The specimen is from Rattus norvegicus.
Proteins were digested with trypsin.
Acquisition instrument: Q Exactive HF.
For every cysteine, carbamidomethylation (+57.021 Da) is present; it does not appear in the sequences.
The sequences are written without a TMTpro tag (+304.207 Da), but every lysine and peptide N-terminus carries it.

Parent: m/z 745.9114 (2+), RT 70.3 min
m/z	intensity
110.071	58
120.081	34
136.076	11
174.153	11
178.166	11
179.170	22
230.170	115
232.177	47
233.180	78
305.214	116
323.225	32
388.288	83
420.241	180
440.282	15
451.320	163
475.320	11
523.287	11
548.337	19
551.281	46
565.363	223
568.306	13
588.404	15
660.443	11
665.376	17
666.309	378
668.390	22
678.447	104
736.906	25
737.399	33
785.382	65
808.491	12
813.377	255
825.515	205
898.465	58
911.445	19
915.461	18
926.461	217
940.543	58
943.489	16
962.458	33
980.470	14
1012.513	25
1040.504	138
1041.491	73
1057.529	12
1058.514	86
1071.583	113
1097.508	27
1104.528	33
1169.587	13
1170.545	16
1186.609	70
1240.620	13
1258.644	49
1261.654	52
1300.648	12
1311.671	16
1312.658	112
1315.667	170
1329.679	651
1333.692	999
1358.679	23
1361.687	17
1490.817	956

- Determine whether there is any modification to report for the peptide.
  Negative.

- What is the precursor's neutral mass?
  The value is 1489.808 Da, the product of (m/z − 1.00728) and 2.

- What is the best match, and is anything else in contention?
  - DMDFLNK	99%

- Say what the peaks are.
  120.08: imm. F, 305.21: whole tag, 420.24: b(1), 451.32: y(1), 523.29: a(2), 548.34: y(2)-NH3, 551.28: b(2), 565.36: y(2), 666.31: b(3), 678.45: y(3), 736.91: p-H2O²⁺, 737.40: p-NH3²⁺, 785.38: a(4), 808.49: y(4)-NH3, 813.38: b(4), 825.52: y(4), 898.47: a(5), 926.46: b(5), 940.54: y(5), 1012.51: a(6), 1040.50: b(6), 1071.58: y(6), 1490.82: p